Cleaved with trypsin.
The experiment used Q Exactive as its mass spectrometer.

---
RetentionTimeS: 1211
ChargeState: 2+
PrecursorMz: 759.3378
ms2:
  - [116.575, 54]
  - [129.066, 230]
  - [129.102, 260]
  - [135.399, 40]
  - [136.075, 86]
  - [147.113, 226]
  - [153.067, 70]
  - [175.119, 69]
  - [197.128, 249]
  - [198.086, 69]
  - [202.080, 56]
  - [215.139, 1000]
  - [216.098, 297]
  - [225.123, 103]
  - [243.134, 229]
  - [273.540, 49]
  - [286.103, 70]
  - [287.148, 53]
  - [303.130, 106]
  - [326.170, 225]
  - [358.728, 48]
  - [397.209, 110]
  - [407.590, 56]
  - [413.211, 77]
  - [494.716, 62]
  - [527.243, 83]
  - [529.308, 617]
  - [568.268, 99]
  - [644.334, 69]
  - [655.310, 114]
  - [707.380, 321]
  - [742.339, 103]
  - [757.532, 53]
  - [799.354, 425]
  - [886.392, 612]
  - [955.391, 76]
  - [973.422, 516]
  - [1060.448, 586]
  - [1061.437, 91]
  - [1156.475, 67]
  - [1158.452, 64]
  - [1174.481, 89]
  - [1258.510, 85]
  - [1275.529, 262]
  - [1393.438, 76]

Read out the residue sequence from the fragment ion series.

The precursor, m/z 759.3378 with charge state 2+, has neutral mass 1516.661 Da.

y-ion ladder, read starting at the C-terminus, from H2O plus a proton (19.018):
y1 147.113: +128.095 = K
y3 397.209: +250.096 = a gap that fits S + Y (order open)
y5 568.268: +171.059 = a gap that fits G + N (order open)
y6 655.310: +87.042 = S
y7 742.339: +87.029 = S
y8 799.354: +57.015 = G
y9 886.392: +87.038 = S
y10 973.422: +87.030 = S
y11 1060.448: +87.026 = S
y12 1174.481: +114.033 = N
y13 1275.529: +101.048 = T
Spacing between the final y ion and MH+: 242.14 = a gap that fits E + L/I, or K + N (order open)

Together the steps give [gap 242.14]TNSSSGSS[gap 171.059][gap 250.096]K, with each open stretch written as its mass.

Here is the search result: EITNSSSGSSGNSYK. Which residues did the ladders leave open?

- EI: calculated 242.127, observed 242.14
- GN: calculated 171.064, observed 171.059
- SY: calculated 250.095, observed 250.096
Its calculated mass is 1516.664 Da, and the precursor gives 1516.661.

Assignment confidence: 99%
Marked peaks: a2+ at 215.139, y9+ at 886.392, y11+ at 1060.448, y10+ at 973.422, y8+ at 799.354, internal TN at 216.098, y13+ at 1275.529, y1-H2O+ at 129.102, b2+ at 243.134, y1+ at 147.113, b3-H2O+ at 326.170, y6+ at 655.310, y3+ at 397.209, internal TNS at 303.130, b2-H2O+ at 225.123, y7+ at 742.339, y5+ at 568.268, y12+ at 1174.481, immonium Y at 136.075, y13-NH3+ at 1258.510, b5-H2O+ at 527.243, internal TN-H2O at 198.086, y12-H2O+ at 1156.475, internal NS at 202.080